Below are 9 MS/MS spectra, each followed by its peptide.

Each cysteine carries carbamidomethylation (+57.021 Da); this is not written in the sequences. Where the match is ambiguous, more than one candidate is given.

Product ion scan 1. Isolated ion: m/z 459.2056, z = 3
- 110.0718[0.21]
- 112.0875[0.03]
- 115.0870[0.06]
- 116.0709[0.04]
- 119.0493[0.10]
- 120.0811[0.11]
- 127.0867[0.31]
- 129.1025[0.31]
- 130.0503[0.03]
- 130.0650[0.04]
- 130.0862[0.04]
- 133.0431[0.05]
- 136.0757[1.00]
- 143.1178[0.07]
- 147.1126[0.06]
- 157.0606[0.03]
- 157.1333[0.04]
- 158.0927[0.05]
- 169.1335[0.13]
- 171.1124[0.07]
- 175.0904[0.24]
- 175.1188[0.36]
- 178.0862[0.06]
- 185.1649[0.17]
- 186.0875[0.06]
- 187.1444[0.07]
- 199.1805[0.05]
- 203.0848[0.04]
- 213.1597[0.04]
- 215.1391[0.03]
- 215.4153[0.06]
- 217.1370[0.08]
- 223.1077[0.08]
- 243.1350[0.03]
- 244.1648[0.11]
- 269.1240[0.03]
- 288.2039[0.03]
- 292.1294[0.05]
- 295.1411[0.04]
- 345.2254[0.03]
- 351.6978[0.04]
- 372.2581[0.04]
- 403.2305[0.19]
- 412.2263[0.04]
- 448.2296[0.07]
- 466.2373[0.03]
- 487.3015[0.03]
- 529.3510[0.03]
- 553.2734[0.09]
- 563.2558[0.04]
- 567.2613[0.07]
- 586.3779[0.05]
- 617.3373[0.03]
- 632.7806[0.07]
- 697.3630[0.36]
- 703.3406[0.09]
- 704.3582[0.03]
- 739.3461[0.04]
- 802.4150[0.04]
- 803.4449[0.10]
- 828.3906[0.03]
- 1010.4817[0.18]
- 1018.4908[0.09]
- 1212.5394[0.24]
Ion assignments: 175.1188 y1; 466.2373 y3; 553.2734 y4; 739.3461 y5; 448.2296 y6++; 1010.4817 y7; 563.2558 y8++; 1212.5394 y9; 158.0927 y1-NH3; 223.1077 a2; 112.0875 R-NH3 immonium; 136.0757 Y immonium
Possible peptides:
* YSDDRWSYQR 99%
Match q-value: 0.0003

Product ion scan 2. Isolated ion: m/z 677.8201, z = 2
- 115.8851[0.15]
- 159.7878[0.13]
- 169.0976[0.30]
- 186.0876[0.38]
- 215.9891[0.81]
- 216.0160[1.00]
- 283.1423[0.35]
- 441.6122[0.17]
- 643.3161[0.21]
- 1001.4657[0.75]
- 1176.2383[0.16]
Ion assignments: 643.3161 y6; 1001.4657 y10; 186.0876 b2; 283.1423 b3
Possible peptides:
* ANPAPSSSPGNNNK 90%
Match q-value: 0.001

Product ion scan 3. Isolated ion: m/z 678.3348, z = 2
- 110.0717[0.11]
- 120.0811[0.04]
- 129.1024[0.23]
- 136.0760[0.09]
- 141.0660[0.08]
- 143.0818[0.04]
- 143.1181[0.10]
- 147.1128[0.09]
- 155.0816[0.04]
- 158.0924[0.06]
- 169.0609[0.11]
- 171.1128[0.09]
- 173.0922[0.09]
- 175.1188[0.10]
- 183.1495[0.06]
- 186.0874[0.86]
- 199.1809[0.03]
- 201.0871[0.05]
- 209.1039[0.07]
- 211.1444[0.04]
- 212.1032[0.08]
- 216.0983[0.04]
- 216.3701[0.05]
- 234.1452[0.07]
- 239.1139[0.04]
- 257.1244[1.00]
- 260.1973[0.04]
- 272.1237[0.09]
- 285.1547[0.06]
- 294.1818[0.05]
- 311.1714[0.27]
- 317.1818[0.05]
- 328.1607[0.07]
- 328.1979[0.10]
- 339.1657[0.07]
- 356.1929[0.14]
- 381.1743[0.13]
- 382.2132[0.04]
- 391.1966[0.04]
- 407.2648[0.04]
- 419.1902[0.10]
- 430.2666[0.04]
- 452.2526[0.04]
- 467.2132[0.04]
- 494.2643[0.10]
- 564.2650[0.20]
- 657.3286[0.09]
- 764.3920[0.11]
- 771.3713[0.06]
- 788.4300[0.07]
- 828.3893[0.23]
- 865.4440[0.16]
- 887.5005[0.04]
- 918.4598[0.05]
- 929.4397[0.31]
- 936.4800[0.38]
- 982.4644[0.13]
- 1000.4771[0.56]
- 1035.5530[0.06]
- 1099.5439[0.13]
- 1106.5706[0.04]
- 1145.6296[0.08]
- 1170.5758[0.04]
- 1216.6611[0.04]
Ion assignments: 147.1128 y1; 234.1452 y2; 494.2643 y4; 657.3286 y5; 771.3713 y6; 828.3893 y7; 929.4397 y8; 1000.4771 y9; 1099.5439 y10; 1170.5758 y11; 186.0874 b2; 257.1244 b3; 356.1929 b4; 129.1024 y1-H2O; 317.1818 y3-CH4SO; 430.2666 y4-CH4SO; 764.3920 y7-CH4SO; 865.4440 y8-CH4SO; 936.4800 y9-CH4SO; 982.4644 y9-H2O; 1035.5530 y10-CH4SO; 169.0609 b2-NH3; 239.1139 b3-H2O; 339.1657 b4-NH3; 158.0924 a2; 328.1979 a4; 143.1181 internal AV-CO; 155.0816 internal AT-H2O; 171.1128 internal AV; 173.0922 internal AT; 285.1547 internal NAV; 391.1966 internal NYL; 136.0760 Y immonium
Possible peptides:
* ANAVATGNYLM[Oxidation]SK 99%
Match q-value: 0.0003

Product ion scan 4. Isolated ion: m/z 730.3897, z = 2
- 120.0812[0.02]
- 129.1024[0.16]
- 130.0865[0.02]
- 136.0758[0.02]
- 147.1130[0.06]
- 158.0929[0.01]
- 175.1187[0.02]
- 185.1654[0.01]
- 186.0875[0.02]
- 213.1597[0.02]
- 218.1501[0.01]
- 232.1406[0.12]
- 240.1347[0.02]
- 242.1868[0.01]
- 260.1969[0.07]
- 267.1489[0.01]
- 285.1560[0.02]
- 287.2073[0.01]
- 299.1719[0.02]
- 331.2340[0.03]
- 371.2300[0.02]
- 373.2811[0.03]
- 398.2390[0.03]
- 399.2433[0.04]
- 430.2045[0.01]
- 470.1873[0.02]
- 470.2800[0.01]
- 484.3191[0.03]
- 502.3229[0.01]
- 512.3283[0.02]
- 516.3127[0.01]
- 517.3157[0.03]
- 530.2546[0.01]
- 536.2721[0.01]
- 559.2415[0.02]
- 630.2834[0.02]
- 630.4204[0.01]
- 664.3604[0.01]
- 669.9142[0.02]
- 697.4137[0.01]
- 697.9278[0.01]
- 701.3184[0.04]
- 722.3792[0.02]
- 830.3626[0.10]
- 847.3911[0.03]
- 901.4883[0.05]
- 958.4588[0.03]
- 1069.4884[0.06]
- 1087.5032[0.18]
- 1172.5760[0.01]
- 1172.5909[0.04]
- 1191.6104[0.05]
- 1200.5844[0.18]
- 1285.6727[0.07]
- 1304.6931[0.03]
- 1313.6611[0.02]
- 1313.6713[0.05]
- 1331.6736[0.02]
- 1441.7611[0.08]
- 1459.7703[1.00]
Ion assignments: 147.1130 y1; 260.1969 y2; 373.2811 y3; 502.3229 y4; 630.4204 y5; 430.2045 b4; 559.2415 b5; 630.2834 b6; 701.3184 b7; 830.3626 b8; 958.4588 b9; 1087.5032 b10; 1200.5844 b11; 1313.6713 b12; 129.1024 y1-H2O; 130.0865 y1-NH3; 242.1868 y2-H2O; 371.2300 y6-H2O++; 1069.4884 b10-H2O; 1172.5909 a11; 1285.6727 a12; 1459.7703 prec
Possible peptides:
* ASRDEAAEKEILK 99%
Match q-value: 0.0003

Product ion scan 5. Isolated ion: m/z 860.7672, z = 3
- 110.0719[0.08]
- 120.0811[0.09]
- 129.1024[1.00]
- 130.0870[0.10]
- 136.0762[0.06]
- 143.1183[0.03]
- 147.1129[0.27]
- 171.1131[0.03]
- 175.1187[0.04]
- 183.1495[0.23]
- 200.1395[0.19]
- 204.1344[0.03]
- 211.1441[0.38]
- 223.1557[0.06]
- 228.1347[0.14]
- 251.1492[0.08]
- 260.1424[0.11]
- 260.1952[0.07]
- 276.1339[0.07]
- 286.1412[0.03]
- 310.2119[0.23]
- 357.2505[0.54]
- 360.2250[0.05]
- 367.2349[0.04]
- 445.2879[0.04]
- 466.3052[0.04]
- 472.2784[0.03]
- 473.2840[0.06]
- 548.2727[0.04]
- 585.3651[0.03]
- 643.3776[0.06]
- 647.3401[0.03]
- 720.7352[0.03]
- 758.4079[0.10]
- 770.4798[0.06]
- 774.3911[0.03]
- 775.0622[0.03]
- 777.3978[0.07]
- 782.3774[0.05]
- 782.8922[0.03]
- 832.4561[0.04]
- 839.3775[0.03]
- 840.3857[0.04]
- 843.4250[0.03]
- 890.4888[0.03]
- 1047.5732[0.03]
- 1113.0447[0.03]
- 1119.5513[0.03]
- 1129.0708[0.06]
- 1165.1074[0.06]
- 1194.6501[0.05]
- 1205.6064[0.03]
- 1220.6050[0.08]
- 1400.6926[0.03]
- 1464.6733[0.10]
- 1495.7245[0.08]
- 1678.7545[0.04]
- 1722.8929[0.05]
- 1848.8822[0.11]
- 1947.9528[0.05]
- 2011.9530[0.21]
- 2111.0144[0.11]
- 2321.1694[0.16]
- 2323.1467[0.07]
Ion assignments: 147.1129 y1; 260.1952 y2; 357.2505 y3; 472.2784 y4; 585.3651 y5; 770.4798 y7; 1205.6064 y11; 1464.6733 y14; 782.3774 y15++; 1678.7545 y16; 1848.8822 y18; 2011.9530 y19; 2111.0144 y20; 2321.1694 y22; 774.3911 y22+++; 260.1424 b2; 129.1024 y1-H2O; 130.0870 y1-NH3; 1400.6926 y14-CH4SO; 1947.9528 y19-CH4SO; 286.1412 internal GLD; 310.2119 internal PLV; 643.3776 internal PLVYGL; 136.0762 Y immonium
Possible peptides:
* MKPLVYGLDVGSDGCM[Oxidation]AGKLDPIK 99%
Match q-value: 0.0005

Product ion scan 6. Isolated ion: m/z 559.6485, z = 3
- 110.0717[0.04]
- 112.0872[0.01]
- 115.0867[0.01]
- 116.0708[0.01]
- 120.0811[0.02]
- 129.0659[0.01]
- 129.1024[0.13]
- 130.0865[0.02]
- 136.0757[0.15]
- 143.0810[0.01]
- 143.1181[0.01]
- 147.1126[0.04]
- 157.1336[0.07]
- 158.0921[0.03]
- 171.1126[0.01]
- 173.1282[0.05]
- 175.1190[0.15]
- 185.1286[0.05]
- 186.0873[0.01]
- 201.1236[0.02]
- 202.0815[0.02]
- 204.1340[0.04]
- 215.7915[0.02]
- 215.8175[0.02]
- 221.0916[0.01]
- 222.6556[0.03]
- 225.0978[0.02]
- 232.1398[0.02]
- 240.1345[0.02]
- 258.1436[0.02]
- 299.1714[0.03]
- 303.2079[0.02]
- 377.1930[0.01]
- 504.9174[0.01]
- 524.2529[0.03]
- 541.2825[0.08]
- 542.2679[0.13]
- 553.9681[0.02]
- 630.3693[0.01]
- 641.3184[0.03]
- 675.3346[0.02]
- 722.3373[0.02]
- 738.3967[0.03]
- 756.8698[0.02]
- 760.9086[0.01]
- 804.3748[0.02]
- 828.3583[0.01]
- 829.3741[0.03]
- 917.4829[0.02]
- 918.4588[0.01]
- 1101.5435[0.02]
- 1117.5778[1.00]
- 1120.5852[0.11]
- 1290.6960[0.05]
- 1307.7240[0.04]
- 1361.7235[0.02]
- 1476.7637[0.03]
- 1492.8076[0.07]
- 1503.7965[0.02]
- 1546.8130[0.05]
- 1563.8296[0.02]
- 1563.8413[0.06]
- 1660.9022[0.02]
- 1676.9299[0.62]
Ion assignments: 175.1190 y1; 222.6556 y3++; 630.3693 y5; 1307.7240 y12; 1492.8076 y14; 1563.8413 y15; 185.1286 b2; 299.1714 b3; 158.0921 y1-NH3; 1290.6960 y12-NH3; 738.3967 y14-NH3++; 1546.8130 y15-NH3; 157.1336 a2; 553.9681 prec-NH3+++; 1676.9299 prec; 112.0872 R-NH3 immonium
Possible peptides:
* LANAPRPGGNVGEIRR 90%
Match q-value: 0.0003

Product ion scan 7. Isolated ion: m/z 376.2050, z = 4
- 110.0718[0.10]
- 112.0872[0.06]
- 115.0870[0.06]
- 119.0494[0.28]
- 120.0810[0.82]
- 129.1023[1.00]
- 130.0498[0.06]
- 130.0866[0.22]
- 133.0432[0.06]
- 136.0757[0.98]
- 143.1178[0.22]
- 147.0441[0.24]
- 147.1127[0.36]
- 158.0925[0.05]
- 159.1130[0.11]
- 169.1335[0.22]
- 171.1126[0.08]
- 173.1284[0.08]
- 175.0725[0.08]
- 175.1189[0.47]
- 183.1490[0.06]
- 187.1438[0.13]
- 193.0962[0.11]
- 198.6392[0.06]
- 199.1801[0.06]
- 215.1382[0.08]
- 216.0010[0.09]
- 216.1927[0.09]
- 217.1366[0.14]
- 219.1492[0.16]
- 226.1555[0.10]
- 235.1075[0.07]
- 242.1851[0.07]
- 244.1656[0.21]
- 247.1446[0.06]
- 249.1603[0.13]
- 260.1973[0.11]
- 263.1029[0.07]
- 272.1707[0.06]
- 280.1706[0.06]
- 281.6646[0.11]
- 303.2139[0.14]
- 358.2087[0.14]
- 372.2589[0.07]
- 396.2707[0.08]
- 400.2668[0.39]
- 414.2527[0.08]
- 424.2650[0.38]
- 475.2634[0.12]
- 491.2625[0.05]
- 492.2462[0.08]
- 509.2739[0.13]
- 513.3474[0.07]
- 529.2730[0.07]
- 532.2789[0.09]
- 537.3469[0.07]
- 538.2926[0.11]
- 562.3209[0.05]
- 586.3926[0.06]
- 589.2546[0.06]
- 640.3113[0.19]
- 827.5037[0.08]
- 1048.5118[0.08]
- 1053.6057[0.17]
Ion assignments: 175.1189 y1; 303.2139 y2; 400.2668 y3; 513.3474 y4; 827.5037 y7; 1053.6057 y9; 247.1446 b2; 158.0925 y1-NH3; 219.1492 a2; 112.0872 R-NH3 immonium; 120.0810 F immonium
Possible peptides:
* VFDSPEGEKIPKR 99%
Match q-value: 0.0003

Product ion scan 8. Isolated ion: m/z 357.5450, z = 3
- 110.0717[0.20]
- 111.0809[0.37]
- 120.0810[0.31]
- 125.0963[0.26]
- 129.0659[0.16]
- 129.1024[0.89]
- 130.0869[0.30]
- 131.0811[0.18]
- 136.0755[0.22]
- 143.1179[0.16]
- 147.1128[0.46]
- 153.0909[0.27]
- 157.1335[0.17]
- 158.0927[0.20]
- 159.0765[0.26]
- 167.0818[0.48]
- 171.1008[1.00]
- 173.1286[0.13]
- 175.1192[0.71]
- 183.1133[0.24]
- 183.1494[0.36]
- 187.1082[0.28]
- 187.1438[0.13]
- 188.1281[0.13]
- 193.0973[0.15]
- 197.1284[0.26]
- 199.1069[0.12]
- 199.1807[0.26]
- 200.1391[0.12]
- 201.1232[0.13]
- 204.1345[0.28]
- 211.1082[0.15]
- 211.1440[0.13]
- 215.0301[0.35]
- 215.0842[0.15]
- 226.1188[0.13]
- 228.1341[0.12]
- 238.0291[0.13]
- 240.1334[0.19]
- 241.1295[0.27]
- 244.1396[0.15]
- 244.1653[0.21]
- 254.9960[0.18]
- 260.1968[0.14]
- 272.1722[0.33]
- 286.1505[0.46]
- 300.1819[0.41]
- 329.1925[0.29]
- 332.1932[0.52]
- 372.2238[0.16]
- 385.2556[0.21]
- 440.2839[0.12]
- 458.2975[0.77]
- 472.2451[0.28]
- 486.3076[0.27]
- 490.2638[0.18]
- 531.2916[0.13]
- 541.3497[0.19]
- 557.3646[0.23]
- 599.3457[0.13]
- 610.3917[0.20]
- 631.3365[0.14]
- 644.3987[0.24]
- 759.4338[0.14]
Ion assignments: 147.1128 y1; 204.1345 y2; 332.1932 y4; 631.3365 y7; 759.4338 y8; 199.1069 b2; 440.2839 b4; 129.1024 y1-H2O; 130.0869 y1-NH3; 187.1082 y2-NH3
Possible peptides:
* TPIKDALGAGK 90%
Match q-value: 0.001

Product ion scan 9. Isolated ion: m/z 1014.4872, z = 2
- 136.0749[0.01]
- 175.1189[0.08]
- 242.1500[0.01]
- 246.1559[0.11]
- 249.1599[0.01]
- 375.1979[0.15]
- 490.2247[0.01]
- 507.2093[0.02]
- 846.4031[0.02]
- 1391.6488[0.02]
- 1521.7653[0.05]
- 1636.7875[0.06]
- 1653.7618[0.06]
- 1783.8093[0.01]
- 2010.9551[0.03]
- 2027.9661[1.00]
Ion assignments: 175.1189 y1; 246.1559 y2; 375.1979 y3; 490.2247 y4; 846.4031 y7; 1521.7653 y13; 1636.7875 y14; 507.2093 b4; 1653.7618 b14; 1391.6488 y12-NH3; 249.1599 a2; 2027.9661 prec; 136.0749 Y immonium
Possible peptides:
* LYDDLTTGFRNLEDEAR 90%
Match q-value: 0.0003

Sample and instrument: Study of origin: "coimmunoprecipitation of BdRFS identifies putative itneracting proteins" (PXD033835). The sample was prepared from Brachypodium distachyon. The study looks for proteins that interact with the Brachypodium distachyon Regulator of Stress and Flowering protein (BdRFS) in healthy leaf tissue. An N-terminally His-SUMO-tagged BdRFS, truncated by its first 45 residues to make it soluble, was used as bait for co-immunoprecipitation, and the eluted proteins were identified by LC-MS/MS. Cleavage enzyme: trypsin. Instrument used: Q Exactive HF. Fragment peaks have been charge-reduced to 1+ wherever their charge could be determined.